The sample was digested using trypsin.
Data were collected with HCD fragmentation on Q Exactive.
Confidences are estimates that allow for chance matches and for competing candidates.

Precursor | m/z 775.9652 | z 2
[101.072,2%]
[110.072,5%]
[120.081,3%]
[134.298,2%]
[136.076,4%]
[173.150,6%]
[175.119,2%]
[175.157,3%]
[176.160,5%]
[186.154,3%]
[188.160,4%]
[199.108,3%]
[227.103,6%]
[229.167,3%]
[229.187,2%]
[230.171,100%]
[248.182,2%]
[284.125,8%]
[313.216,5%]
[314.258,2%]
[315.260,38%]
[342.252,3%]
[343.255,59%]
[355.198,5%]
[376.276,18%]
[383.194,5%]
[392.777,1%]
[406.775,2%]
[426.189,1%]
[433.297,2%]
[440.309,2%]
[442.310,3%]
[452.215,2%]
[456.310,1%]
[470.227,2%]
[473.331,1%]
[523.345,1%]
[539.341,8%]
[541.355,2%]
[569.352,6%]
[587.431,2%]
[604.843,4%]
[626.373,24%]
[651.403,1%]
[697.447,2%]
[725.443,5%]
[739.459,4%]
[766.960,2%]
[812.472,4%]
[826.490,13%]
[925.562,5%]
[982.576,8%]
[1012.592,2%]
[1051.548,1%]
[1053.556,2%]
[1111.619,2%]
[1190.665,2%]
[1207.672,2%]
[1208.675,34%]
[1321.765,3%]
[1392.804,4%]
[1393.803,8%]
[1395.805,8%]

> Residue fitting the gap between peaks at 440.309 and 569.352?
The interval measures 129.043 and matches glutamate (E), residue mass 129.043.

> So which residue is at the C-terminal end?
K (lysine).

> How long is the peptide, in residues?
10 amino acid residues.

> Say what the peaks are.
376.276 -> y1, 539.341 -> y2, 739.459 -> y4, 826.490 -> y5, 982.576 -> y7, 1111.619 -> y8, 1208.675 -> y9, 604.843 -> y9++, 343.255 -> b1, 440.309 -> b2, 569.352 -> b3, 626.373 -> b4, 725.443 -> b5, 812.472 -> b6, 925.562 -> b7, 1012.592 -> b8, 1190.665 -> y9-H2O, 315.260 -> a1, 541.355 -> a3, 697.447 -> a5, 766.960 -> parent-H2O++, 199.108 -> PE-CO internal, 227.103 -> PE internal, 284.125 -> PEG internal, 383.194 -> PEGV internal, 470.227 -> PEGVS internal, 136.076 -> immonium Y, 230.171 -> whole tag

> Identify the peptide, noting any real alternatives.
(tmt)-LPEGVSISYK(tmt) (prob. 0.99)

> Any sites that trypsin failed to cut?
No site was missed.